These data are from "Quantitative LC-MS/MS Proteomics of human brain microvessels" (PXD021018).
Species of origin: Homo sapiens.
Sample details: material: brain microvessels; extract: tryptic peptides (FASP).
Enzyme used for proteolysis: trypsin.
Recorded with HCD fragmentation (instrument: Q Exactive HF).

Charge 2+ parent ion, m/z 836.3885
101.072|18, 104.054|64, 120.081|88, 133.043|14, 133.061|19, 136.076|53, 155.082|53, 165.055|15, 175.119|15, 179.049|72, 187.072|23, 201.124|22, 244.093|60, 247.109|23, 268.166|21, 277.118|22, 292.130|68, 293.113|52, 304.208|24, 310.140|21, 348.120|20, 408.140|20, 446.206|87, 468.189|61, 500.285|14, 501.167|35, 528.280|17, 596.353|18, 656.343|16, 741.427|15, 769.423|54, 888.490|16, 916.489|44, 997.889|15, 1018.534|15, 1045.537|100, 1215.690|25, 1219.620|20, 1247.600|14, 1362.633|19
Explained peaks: {"y2 +QY": 310.140, "b4": 528.280, "b5 +Q": 656.343, "b6 +L": 769.423, "b7 +F": 916.489, "b8 +E": 1045.537, "b10 +MA": 1247.600, "b11 +D": 1362.633, "y2-H2O": 292.130, "y2-NH3": 293.113, "y3-NH3": 408.140, "a4": 500.285, "a6": 741.427, "a7": 888.490, "a10": 1219.620, "AD internal": 187.072, "DQ internal": 244.093, "FE internal": 277.118, "imm(Q)": 101.072, "imm(M)": 104.054, "imm(F)": 120.081, "imm(Y)": 136.076}
Suggested sequence: ERLEQLFEMADQY [0.99]
Molecular formula: C73H110N18O25S | Theoretical neutral mass: 1670.7610 Da | Share of listed intensity explained: 60% | Bonds covered: 7 of 12 | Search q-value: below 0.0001 | Observed mass: 1670.762 Da | Order not fixed by the main ion series: E1-E4, M9-A10, Q12-Y13